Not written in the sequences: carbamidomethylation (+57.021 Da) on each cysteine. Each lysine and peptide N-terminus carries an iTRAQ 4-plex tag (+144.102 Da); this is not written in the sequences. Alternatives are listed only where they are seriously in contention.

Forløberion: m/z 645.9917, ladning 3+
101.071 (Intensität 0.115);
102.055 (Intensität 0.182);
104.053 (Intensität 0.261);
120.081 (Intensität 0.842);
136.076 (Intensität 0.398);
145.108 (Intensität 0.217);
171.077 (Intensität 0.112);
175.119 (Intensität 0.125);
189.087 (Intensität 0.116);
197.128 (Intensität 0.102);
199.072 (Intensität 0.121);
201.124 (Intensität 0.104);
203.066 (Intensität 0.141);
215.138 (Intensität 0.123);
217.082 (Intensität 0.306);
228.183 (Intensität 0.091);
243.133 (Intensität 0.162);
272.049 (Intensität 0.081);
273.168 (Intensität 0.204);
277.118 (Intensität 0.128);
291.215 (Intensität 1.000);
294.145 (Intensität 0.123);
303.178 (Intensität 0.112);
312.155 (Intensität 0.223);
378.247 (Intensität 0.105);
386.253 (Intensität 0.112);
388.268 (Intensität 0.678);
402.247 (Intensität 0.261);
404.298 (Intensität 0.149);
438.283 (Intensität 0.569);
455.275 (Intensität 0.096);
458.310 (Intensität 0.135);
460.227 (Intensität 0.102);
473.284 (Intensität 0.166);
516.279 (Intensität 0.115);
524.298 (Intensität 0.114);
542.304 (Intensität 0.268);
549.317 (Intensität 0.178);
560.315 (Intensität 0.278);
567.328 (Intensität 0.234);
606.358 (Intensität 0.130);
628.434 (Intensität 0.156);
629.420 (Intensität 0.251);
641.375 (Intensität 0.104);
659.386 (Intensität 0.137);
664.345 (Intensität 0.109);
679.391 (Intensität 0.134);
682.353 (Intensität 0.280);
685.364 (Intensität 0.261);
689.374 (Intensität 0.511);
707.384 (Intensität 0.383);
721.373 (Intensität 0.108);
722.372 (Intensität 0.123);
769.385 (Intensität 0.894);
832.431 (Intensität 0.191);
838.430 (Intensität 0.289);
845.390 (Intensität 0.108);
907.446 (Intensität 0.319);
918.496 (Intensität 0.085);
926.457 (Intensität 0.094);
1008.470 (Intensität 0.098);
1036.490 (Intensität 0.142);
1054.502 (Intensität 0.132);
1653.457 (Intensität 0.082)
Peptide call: QISSFMSEISDEFK
Probability: 99%
PTMs: only the fixed ones
Theoretical neutral mass: 1934.9539 Da
Share of listed intensity explained: 65%
Backbone bonds with an ion: 12 of 13
Organism: Mus musculus
Precursor neutral mass: 1934.953 Da
Annotation: {"Imm-Q": 101.07, "Imm-E": 102.06, "Imm-M": 104.05, "Imm-F": 120.08, "intact tag": 145.11, "int. SE-CO": 189.09, "int. SE-H2O": 199.07, "int. IS": 201.12, "int. SD": 203.07, "int. EI-CO": 215.14, "int. SE": 217.08, "int. EI": 243.13, "b1": 273.17, "int. EF": 277.12, "y1": 291.22, "b2": 386.25, "y2": 438.28, "b3-H2O": 455.28, "b3": 473.28, "b4-H2O": 542.30, "y3-H2O": 549.32, "b4": 560.32, "y3": 567.33, "y4-H2O": 664.35, "a5": 679.39, "y4": 682.35, "b5-H2O": 689.37, "b5": 707.38, "y5": 769.39, "b6": 838.43, "b7-H2O": 907.45, "b8-H2O": 1036.49, "b8": 1054.50}

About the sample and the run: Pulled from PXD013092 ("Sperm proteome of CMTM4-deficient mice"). Organism(s): Mus musculus. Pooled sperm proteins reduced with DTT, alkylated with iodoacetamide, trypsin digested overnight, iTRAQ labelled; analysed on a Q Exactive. Experimental condition: material: sperm; itraq mix: Cmtm4 knockout and wild type. The proteins underwent trypsin digestion. MS used: Q Exactive.